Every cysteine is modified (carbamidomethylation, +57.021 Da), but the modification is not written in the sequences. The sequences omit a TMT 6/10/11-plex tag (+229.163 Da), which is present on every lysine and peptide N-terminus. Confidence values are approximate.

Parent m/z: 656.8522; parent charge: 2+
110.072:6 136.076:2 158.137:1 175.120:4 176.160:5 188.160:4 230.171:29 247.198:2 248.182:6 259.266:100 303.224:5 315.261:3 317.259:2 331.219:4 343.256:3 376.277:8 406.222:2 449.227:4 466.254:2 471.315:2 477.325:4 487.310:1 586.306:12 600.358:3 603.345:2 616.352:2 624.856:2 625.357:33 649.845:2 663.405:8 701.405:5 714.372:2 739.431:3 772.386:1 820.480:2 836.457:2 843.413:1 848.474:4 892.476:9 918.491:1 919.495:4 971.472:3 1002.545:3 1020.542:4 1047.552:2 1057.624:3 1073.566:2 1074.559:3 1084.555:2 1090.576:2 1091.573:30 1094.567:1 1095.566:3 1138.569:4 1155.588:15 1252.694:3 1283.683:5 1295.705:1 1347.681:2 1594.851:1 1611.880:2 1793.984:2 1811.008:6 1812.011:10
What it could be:
#1 TM[Oxidation]GDWTK: probable, 90%
PTMs: oxidation on M2
Precursor mass error: -0.0 ppm
Cleavages seen: 4 of 6
Neutral mass: 1311.690 Da
Peaks accounted for: tag ion at 230.171, b_4-CH4SO at 586.306, y_3 at 663.405, y_1 at 376.277, a_1 at 303.224, b_1 at 331.219, y_2 at 477.325, precursor-CH4SO^2 at 624.856, y_6-CH4SO at 918.491, b_5-CH4SO at 772.386

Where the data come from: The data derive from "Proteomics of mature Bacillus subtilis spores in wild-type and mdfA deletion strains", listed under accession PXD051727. In terms of species, the sample is from Bacillus subtilis PY79. Conditions of this sample: strain: PY79; material: mature spores; extract: high pH reversed-phase peptide fraction; fraction: 4. Enzyme: trypsin. Acquisition was done on Orbitrap Fusion.